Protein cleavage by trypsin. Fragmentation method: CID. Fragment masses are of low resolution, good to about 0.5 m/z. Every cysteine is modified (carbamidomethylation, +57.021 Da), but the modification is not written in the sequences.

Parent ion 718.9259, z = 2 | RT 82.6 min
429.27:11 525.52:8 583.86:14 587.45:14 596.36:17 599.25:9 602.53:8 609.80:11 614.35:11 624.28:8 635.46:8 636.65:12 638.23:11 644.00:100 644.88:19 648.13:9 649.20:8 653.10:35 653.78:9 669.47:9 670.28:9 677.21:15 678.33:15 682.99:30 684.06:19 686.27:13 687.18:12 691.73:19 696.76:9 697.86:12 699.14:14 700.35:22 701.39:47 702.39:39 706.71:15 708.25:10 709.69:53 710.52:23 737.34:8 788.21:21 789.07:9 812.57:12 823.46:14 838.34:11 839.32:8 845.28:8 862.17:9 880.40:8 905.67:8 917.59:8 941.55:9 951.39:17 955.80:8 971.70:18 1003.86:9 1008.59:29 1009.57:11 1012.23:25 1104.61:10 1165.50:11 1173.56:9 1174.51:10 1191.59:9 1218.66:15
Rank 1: VAILGAAGGIGQPLSL
Assignment confidence: 0.99
Runners-up: none close
PTMs: none
Monoisotopic mass: 1435.8399 Da
Error: -1.8 ppm
Intensity explained: 16%
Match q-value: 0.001
Observed mass: 1435.837 Da
Specificity: one end was not made by the enzyme
Fragment matches: 429.27 y4; 596.36 b7; 614.35 y6; 635.46 b8-H2O; 709.69 prec-H2O^2; 823.46 b10; 1008.59 b12; 1009.57 b12 M+1; 1218.66 b14